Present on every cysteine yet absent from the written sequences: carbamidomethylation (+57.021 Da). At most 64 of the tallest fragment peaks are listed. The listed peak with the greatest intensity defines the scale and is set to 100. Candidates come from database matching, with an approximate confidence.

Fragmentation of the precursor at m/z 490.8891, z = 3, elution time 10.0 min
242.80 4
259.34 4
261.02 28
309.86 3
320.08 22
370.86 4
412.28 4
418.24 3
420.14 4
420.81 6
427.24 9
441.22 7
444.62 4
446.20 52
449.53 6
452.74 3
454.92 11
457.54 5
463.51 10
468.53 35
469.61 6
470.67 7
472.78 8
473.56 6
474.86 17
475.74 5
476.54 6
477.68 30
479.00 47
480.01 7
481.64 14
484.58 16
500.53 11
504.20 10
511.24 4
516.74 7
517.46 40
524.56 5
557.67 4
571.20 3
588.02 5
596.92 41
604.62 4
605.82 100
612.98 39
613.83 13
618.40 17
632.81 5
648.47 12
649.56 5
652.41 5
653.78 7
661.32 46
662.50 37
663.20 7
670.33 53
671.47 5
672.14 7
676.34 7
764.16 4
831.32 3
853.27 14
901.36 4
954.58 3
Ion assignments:
| m/z | ion |
|---|---|
| 446.20 | y5 |
| 605.82 | y12^2 |
| 670.33 | y13^2 +E |
| 261.02 | b2 +ME |
| 853.27 | b7 |
| 427.24 | b7^2 |
| 477.68 | b8^2 +T |
| 901.36 | y10-18 |
| 596.92 | y12-18^2 |
| 661.32 | y13-18^2 |
| 504.20 | b9-18^2 |
| 618.40 | b12-18^2 or y7 |
ID: MEYKDDATAGNGAK
Confidence: 0.99
Other candidates: none found
Elemental formula: C60H95N17O24S; Calculated mass: 1469.6457 Da; Matched intensity: 44%; Protein: Phosphoribosylaminoimidazole-succinocarboxamide synthase (purC, B2UP00); Position in protein: 23-36

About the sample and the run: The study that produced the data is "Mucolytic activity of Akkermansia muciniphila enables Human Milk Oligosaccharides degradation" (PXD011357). Derived from Akkermansia muciniphila ATCC BAA-835. The sample: strain: Muc T (ATCC BAA-835); material: cells; genotype: wild type; medium: basal medium with 0.5% purified mucin; time: 15 h. Proteins were subjected to digestion with trypsin. MS instrument: LTQ Orbitrap | fragmentation: CID. MS2 resolution: low (0.5 m/z tolerance).